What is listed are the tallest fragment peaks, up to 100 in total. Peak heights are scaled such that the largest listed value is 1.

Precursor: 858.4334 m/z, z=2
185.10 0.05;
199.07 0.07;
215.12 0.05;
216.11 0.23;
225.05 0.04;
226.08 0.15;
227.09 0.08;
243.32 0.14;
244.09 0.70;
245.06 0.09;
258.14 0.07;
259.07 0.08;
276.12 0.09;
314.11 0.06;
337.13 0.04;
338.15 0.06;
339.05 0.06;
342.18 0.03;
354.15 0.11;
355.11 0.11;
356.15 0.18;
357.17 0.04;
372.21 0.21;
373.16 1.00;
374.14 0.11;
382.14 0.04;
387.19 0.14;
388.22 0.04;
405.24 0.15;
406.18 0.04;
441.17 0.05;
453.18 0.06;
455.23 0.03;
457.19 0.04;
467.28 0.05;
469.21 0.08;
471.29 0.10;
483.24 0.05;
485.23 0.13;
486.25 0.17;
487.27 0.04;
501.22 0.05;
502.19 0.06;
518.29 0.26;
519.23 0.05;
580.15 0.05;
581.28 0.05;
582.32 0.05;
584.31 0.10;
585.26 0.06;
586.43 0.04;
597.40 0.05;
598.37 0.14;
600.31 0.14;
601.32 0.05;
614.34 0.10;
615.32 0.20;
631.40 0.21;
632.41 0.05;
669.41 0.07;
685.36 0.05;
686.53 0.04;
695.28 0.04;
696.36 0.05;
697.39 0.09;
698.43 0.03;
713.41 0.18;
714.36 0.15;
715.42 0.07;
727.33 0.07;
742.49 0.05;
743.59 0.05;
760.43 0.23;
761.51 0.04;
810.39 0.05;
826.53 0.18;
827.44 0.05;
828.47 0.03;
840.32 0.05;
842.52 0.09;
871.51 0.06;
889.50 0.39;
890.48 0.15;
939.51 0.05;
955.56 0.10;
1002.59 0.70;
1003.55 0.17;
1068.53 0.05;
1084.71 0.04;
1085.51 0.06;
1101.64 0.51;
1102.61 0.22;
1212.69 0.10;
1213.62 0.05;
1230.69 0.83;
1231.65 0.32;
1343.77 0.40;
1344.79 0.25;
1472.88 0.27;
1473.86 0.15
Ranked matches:
* NEEIEVIEELLEEK: confident, 99%
Precursor error: +0.6 ppm
Intensity explained: 75%
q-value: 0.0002
Neutral mass: 1714.852 Da
Stretches of unproven order: N1-E2, E13-K14
Ions assigned:
276.12: y2
405.24: y3
518.29: y4
631.40: y5
760.43: y6
889.50: y7
1002.59: y8
1101.64: y9
1230.69: y10
1343.77: y11
1472.88: y12
244.09: b2
373.16: b3
486.25: b4
615.32: b5
714.36: b6
827.44: b7
1085.51: b9
258.14: y2-H2O
259.07: y2-NH3
387.19: y3-H2O
501.22: y4-NH3
614.34: y5-NH3
742.49: y6-H2O
871.51: y7-H2O
1212.69: y10-H2O
226.08: b2-H2O
356.15: b3-NH3
469.21: b4-NH3
597.40: b5-H2O
598.37: b5-NH3
696.36: b6-H2O
697.39: b6-NH3
810.39: b7-NH3
939.51: b8-NH3
1068.53: b9-NH3
216.11: a2
357.17: b3-NH3 M+1
374.14: b3 M+1
406.18: y3 M+1
487.27: b4 M+1
519.23: y4 M+1
632.41: y5 M+1
698.43: b6-NH3 M+1
715.42: b6 M+1
761.51: y6 M+1
828.47: b7 M+1
890.48: y7 M+1
1003.55: y8 M+1
1102.61: y9 M+1
1231.65: y10 M+1
1344.79: y11 M+1
1473.86: y12 M+1

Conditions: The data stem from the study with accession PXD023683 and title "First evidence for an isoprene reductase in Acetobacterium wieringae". Sample details: organism: enrichment culture (Acetobacterium wieringae and Comamonas sp.); material: cells; medium: H2/bicarbonate minimal medium; treatment: no isoprene; time: 10 days. Proteins were cut into peptides with trypsin. Fragmentation by HCD; spectra measured on Orbitrap Fusion Lumos. Expect fragment mass errors of up to 0.5 m/z.